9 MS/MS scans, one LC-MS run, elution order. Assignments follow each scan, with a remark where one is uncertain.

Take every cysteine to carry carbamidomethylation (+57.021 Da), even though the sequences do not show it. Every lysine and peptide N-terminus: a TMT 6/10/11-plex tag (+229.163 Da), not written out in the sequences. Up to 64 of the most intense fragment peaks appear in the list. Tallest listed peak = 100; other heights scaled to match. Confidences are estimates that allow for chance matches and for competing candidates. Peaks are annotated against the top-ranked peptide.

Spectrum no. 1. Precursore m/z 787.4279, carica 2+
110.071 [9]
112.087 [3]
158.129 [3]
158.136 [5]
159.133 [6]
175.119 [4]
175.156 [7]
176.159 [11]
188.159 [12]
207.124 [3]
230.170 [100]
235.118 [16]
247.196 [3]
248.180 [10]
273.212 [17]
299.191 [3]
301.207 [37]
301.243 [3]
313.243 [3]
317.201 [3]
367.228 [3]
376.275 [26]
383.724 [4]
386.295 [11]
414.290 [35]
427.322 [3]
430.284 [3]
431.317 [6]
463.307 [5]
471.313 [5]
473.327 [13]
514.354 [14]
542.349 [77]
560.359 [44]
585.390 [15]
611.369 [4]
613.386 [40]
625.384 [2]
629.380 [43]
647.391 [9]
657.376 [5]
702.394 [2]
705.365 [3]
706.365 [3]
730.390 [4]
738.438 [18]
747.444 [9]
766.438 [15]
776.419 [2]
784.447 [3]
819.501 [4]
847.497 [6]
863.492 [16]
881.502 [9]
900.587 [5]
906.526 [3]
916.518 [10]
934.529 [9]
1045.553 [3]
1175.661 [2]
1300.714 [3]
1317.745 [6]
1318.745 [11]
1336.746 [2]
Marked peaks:
376.275 y1
463.307 y2
560.359 y3
301.207 b1
414.290 b2
542.349 b3
613.386 b4
847.497 b6
629.380 y4-H3PO4
766.438 y5-H3PO4
383.724 y5-H3PO4 2+
863.492 y6-H3PO4
934.529 y7-H3PO4
1175.661 y9-H3PO4
916.518 b7-H3PO4
273.212 a1
386.295 a2
514.354 a3
585.390 a4
819.501 a6
738.438 parent-H3PO4 2+
207.124 internal PH-CO
235.118 internal PH
110.071 imm. H
230.170 whole tag
Likeliest peptide: ALQAPHS(+79.97)PSK
Confidence: very strong
Not ruled out: n/a
Formula: C61[13C]8H115N16[15N]2O21P | Measured neutral mass: 1572.841 Da | Residues whose order the peaks leave open: P5-H6

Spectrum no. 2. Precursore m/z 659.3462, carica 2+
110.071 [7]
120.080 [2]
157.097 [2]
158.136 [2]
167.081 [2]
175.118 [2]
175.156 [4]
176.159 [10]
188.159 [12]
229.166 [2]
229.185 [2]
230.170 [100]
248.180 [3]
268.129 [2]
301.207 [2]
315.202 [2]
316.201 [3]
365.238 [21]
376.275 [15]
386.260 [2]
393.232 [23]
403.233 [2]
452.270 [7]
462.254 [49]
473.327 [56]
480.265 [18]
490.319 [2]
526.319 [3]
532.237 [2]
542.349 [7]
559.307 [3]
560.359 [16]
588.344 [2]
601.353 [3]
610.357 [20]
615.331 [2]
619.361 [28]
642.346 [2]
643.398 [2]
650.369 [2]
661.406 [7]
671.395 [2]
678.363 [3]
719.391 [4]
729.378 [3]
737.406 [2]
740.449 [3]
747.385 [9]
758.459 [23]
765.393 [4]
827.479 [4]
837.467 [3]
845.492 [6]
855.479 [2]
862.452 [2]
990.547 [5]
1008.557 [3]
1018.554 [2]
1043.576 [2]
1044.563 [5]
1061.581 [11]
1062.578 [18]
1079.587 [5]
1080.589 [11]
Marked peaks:
376.275 y1
473.327 y2
560.359 y3
661.406 y4
758.459 y5
393.232 b1
542.349 y3-H2O
643.398 y4-H2O
740.449 y5-H2O
827.479 y6-H3PO4
462.254 b2-H3PO4
559.307 b3-H3PO4
747.385 b5-H3PO4
365.238 a1
532.237 a2
610.357 parent-H3PO4 2+
230.170 whole tag
Likeliest peptide: YS(+79.97)PTSPK
Confidence: very strong
Not ruled out: n/a
Formula: C51[13C]8H95N10[15N]2O19P | Measured neutral mass: 1316.678 Da | Residues whose order the peaks leave open: none

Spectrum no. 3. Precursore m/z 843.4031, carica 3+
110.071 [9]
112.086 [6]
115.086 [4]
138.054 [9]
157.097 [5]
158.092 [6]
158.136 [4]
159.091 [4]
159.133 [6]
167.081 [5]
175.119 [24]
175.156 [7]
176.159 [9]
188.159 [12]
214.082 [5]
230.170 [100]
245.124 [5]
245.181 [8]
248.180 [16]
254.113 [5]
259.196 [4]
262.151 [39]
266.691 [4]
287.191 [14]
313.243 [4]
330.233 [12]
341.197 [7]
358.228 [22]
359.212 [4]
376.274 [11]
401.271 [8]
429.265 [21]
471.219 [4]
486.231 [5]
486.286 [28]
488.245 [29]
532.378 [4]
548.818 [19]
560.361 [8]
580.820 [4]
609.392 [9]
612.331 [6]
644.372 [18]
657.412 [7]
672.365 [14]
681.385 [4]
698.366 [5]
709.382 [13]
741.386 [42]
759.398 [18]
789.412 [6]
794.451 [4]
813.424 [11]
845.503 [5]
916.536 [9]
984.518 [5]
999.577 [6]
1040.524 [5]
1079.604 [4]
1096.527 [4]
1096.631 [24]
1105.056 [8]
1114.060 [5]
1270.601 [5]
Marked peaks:
175.119 y1
262.151 y2
488.245 y4
845.503 y5
916.536 y6
580.820 y8 2+
287.191 b1
358.228 b2
429.265 b3
486.286 b4
672.365 b5
759.398 b6
158.092 y1-NH3
245.124 y2-NH3
471.219 y4-NH3
999.577 y7-CH4SO
1096.631 y8-CH4SO
548.818 y8-CH4SO 2+
741.386 b6-H2O
1270.601 b12-H3PO4
259.196 a1
330.233 a2
401.271 a3
644.372 a5
112.086 imm. R-NH3
159.091 imm. W
230.170 whole tag
Likeliest peptide: GAAGWSPSS(+79.97)SGNPM(+15.99)AKPESR
Confidence: very weak
Not ruled out: GAAGWSPSSS(+79.97)GNPM(+15.99)AKPESR (very weak); GAAGWSPS(+79.97)SSGNPM(+15.99)AKPESR (very weak); GAAGWS(+79.97)PSSSGNPM(+15.99)AKPESR (very weak)
These differ only in where the modification sits.
Measured neutral mass: 2527.187 Da

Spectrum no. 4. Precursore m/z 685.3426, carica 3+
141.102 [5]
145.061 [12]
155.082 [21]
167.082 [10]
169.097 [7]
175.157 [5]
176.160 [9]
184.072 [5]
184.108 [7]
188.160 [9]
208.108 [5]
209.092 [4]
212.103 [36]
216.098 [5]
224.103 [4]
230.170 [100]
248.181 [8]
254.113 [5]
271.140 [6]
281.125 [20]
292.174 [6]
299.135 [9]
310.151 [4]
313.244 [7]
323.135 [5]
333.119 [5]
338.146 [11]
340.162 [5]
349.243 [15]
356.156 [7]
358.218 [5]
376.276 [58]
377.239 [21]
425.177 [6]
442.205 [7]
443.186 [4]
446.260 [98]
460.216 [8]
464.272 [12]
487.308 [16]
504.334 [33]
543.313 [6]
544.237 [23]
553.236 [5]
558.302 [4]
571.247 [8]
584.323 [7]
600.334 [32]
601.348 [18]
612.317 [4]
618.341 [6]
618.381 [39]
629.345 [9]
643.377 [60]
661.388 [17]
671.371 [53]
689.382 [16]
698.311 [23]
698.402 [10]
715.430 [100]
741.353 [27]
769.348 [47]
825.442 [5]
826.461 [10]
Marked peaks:
376.276 y1
504.334 y2
618.381 y3
715.430 y4
358.218 y4 2+
377.239 b1
544.237 b2
698.311 b4
769.348 b5
487.308 y2-NH3
601.348 y3-NH3
698.402 y4-NH3
826.461 y5-NH3
446.260 b2-H3PO4
543.313 b3-H3PO4
600.334 b4-H3PO4
671.371 b5-H3PO4
825.442 b7-H3PO4
349.243 a1
741.353 a5
141.102 internal AP-CO
145.061 internal GS
155.082 internal PG
169.097 internal AP
184.108 internal PN-CO
212.103 internal PN
216.098 internal SQ
299.135 internal PGGS
340.162 internal QPN
356.156 internal PGGSG
443.186 internal PGGSGS
230.170 whole tag
Likeliest peptide: FS(+79.97)PGAPGGSGSQPNQK
Confidence: very strong
Not ruled out: n/a
Formula: C80[13C]8H139N22[15N]2O30P | Measured neutral mass: 2053.006 Da | Residues whose order the peaks leave open: P3-G4, P6-Q12

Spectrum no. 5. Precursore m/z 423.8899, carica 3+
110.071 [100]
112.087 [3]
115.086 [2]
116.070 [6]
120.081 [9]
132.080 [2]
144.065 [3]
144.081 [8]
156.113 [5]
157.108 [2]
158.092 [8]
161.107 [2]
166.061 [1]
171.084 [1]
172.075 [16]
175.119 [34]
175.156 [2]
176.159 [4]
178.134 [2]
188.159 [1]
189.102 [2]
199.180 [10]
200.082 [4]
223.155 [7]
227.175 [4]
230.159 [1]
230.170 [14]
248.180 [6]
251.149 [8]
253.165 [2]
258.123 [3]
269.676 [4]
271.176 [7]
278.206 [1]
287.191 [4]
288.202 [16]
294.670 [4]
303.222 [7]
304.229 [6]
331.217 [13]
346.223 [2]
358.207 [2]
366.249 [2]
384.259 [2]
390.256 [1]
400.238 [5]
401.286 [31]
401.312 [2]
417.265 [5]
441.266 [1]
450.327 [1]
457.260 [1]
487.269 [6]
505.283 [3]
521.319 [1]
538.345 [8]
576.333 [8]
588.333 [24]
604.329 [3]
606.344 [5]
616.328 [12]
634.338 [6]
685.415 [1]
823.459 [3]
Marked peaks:
175.119 y1
288.202 y2
401.286 y3
538.345 y4
269.676 y4 2+
685.415 y5
331.217 b1
157.108 y1-H2O
158.092 y1-NH3
271.176 y2-NH3
384.259 y3-NH3
521.319 y4-NH3
400.238 b2-H3PO4
487.269 b3-H3PO4
634.338 b4-H3PO4
303.222 a1
199.180 internal LL-CO
223.155 internal HL-CO
227.175 internal LL
251.149 internal HL
110.071 imm. H
112.087 imm. R-NH3
120.081 imm. F
230.170 whole tag
Likeliest peptide: TS(+79.97)SFHLLR
Confidence: moderate
Not ruled out: TSS(+79.97)FHLLR (very weak)
These differ only in where the modification sits.
Measured neutral mass: 1268.648 Da

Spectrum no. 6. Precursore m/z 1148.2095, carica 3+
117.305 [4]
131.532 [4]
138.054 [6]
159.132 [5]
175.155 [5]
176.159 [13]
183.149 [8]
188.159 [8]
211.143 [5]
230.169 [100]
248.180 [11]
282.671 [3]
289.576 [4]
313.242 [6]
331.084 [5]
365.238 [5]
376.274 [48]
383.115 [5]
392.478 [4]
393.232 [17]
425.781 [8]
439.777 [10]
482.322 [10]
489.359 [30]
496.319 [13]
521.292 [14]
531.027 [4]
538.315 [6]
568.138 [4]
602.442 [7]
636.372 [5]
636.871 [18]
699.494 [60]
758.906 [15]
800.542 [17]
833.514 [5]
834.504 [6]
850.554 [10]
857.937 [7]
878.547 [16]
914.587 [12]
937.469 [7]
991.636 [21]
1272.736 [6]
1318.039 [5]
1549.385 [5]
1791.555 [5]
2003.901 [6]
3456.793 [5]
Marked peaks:
376.274 y1
489.359 y2
602.442 y3
699.494 y4
800.542 y5
914.587 y6
393.232 b1
521.292 b2
878.547 b3
439.777 b3 2+
991.636 b4
496.319 b4 2+
1272.736 b7-H3PO4
636.871 b7-H3PO4 2+
758.906 b9-H3PO4 2+
365.238 a1
850.554 a3
183.149 internal LP-CO
211.143 internal LP
230.169 whole tag
Likeliest peptide: YQKLPS(+79.97)DEDESGTEES(+79.97)DNTPLLK
Confidence: weak
Not ruled out: YQKLPS(+79.97)DEDES(+79.97)GTEESDNTPLLK (very weak); YQKLPS(+79.97)DEDESGT(+79.97)EESDNTPLLK (very weak)
These differ only in where the modification sits.
Measured neutral mass: 3441.607 Da

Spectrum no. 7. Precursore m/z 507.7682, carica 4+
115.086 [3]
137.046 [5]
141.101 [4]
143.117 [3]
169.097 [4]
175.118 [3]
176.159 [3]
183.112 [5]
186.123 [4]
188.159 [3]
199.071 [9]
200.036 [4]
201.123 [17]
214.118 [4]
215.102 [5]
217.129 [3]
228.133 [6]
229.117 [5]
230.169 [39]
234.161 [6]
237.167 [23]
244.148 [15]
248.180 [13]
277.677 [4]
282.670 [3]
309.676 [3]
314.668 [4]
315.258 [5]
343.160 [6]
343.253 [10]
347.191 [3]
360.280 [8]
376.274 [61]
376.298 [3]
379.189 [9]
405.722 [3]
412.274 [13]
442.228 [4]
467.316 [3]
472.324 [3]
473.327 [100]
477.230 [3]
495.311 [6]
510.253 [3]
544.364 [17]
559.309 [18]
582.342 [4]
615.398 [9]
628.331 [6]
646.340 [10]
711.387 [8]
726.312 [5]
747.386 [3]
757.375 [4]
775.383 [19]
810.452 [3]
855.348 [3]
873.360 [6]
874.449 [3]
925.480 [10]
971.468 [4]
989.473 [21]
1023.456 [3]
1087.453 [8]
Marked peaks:
376.274 y1
473.327 y2
237.167 y2 2+
544.364 y3
615.398 y4
343.253 b1
510.253 b2
873.360 b5
1087.453 b7
412.274 b2-H3PO4
559.309 b3-H3PO4
646.340 b4-H3PO4
726.312 b4-H2O
775.383 b5-H3PO4
855.348 b5-H2O
874.449 b6-H3PO4
989.473 b7-H3PO4
1023.456 b7-CH4SO
315.258 a1
141.101 internal AP-CO
169.097 internal AP
186.123 internal NV-CO
201.123 internal EV-CO
214.118 internal NV
215.102 internal VD
228.133 internal LN
229.117 internal EV
343.160 internal DLN
442.228 internal VDLN
230.169 whole tag
Likeliest peptide: IS(+79.97)M(+15.99)SEVDLNVAAPK
Confidence: very strong
Not ruled out: n/a
Formula: C79[13C]8H149N18[15N]2O30PS | Measured neutral mass: 2027.044 Da | Residues whose order the peaks leave open: M3-E5, V6-D7, L8-V10

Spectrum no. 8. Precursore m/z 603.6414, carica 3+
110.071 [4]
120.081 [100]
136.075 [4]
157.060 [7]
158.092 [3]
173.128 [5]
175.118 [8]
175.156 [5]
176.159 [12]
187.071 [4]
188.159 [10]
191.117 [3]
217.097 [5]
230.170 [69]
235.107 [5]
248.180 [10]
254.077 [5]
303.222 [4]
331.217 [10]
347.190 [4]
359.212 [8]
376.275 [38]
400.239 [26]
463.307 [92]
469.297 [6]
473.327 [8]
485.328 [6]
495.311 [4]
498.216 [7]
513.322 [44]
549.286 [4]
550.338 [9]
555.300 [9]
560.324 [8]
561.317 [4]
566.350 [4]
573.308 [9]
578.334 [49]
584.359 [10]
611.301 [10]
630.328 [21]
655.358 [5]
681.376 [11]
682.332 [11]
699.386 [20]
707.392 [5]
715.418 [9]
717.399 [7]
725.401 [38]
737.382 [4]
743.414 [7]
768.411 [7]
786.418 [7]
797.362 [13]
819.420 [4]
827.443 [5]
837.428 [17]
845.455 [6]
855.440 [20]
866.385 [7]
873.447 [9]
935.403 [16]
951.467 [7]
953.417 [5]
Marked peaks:
376.275 y1
463.307 y2
578.334 y3
725.401 y4
331.217 b1
498.216 b2
611.301 b3
682.332 b4
797.362 b5
560.324 y3-H2O
707.392 y4-H2O
400.239 b2-H3PO4
513.322 b3-H3PO4
584.359 b4-H3PO4
699.386 b5-H3PO4
786.418 b6-H3PO4
866.385 b6-H2O
873.447 b7-H3PO4
953.417 b7-H2O
303.222 a1
187.071 internal AD
120.081 imm. F
230.170 whole tag
Likeliest peptide: TS(+79.97)LADSSIFDSK
Confidence: very strong
Not ruled out: n/a
Formula: C70[13C]8H128N15[15N]2O29P | Measured neutral mass: 1807.902 Da | Residues whose order the peaks leave open: S6-I8

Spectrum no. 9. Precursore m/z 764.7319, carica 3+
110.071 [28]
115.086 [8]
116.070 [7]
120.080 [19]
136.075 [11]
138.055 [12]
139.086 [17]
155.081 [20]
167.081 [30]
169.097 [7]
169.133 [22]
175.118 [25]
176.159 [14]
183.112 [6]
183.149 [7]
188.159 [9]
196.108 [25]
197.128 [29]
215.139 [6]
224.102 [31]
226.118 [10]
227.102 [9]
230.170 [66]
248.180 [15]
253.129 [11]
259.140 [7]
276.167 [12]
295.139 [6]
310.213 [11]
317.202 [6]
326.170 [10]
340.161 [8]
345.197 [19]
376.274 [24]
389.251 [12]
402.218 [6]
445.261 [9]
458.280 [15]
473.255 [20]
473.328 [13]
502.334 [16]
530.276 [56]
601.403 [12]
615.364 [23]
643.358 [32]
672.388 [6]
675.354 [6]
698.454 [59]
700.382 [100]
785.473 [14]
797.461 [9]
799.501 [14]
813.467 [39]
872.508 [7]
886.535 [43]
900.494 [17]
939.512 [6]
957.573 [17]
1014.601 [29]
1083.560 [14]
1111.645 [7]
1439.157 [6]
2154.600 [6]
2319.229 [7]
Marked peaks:
175.118 y1
276.167 y2
389.251 y3
502.334 y4
601.403 y5
698.454 y6
799.501 y7
886.535 y8
957.573 y9
1014.601 y10
1111.645 y11
345.197 b1
402.218 b2
473.255 b3
530.276 b4
643.358 b5
700.382 b6
813.467 b7
900.494 b8
259.140 y2-NH3
939.512 b9-H2O
1083.560 b11-H3PO4
317.202 a1
445.261 a3
615.364 a5
672.388 a6
785.473 a7
872.508 a8
155.081 internal PG
169.133 internal PV-CO
197.128 internal PV
215.139 internal LT
226.118 internal PGA
310.213 internal PVL
230.170 whole tag
Likeliest peptide: DGAGLGLSGGS(+79.97)PGASTPVLLTR
Confidence: very strong
Not ruled out: n/a
Formula: C92[13C]4H164N26[15N]O35P | Measured neutral mass: 2291.174 Da | Residues whose order the peaks leave open: G9-S11

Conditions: The sample derives from Homo sapiens. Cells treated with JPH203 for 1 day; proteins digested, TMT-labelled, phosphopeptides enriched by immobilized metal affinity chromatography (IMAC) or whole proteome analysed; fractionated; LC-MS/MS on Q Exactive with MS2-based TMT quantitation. Conditions of this sample: strain: KKU-100; material: biliary tract cancer cells; extract: IMAC phosphopeptide enrichment. Peptides were produced with trypsin as the protease. The mass spectrometer was Q Exactive.